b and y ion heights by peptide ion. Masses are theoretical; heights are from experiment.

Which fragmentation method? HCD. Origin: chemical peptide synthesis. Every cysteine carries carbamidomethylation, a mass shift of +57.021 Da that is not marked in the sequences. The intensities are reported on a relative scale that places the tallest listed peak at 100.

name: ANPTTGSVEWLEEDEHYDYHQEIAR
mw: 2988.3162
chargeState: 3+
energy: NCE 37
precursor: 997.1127
mass_to_charge: [1946.852, 1833.767, 1704.725, 1575.682, 1460.655, 1354.099, 1331.613, 1303.575, 1253.051, 1224.541, 1194.554, 1181.025, 1131.490, 1066.969, 1031.490, 973.929, 916.464, 852.866, 788.345, 753.400, 730.831, 666.310, 616.341, 597.781, 542.257, 488.283, 458.735, 384.188, 377.204, 359.240, 283.140, 246.156, 186.087, 175.119]
ab: [11, 17, 14, 19, 24, 4, 43, 6, 9, 4, 70, 5, 15, 22, 73, 30, 100, 11, 10, 61, 12, 24, 46, 8, 4, 26, 4, 5, 3, 29, 7, 24, 47, 38]
assignment: ["y15", "y14", "y13", "y12", "y11", "y22^2+", "y10", "y21^2+", "y20^2+", "y19^2+", "y9", "y18^2+", "y17^2+", "y16^2+", "y8", "y15^2+", "y7", "y13^2+", "y12^2+", "y6", "y11^2+", "y10^2+", "y5", "y9^2+", "b6", "y4", "y7^2+", "b4", "y6^2+", "y3", "b3", "y2", "b2", "y1"]

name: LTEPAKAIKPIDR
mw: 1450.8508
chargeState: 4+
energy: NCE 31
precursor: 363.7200
mass_to_charge: [1011.631, 940.594, 812.499, 741.462, 711.404, 628.378, 619.367, 554.846, 506.319, 500.283, 470.801, 406.753, 403.230, 371.235, 370.233, 344.182, 314.692, 290.146, 250.645, 215.139, 175.119]
ab: [2, 6, 26, 23, 2, 29, 1, 83, 20, 100, 26, 6, 17, 2, 26, 2, 7, 10, 39, 5, 44]
assignment: ["y9", "y8", "y7", "y6", "b7", "y5", "y11^2+", "y10^2+", "y9^2+", "y4", "y8^2+", "y7^2+", "y3", "y6^2+", "y10^3+", "b3", "y5^2+", "y2", "y4^2+", "b2", "y1"]

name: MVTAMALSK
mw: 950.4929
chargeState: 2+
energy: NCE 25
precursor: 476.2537
mass_to_charge: [820.460, 721.391, 620.344, 549.307, 418.266, 361.199, 347.229, 332.164, 234.145, 231.116, 147.113]
ab: [15, 100, 12, 8, 3, 3, 3, 4, 2, 29, 3]
assignment: ["y8", "y7", "y6", "y5", "y4", "y7^2+", "y3", "b3", "y2", "b2", "y1"]

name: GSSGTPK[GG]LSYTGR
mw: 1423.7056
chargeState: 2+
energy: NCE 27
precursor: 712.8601
mass_to_charge: [1280.659, 1193.627, 1136.606, 1092.532, 1035.558, 938.505, 929.469, 842.437, 729.353, 696.367, 684.349, 640.833, 597.317, 583.283, 568.807, 518.283, 496.251, 469.756, 390.162, 333.188, 289.114, 232.140, 175.119, 145.061]
ab: [1, 5, 4, 1, 77, 6, 2, 4, 3, 18, 4, 6, 3, 19, 10, 100, 5, 1, 9, 5, 1, 3, 1, 1]
assignment: ["y11", "y10", "y9", "b10", "y8", "y7", "b9", "b8", "b7", "y6", "y12^2+", "y11^2+", "y10^2+", "y5", "y9^2+", "y8^2+", "y4", "y7^2+", "b5", "y3", "b4", "y2", "y1", "b2"]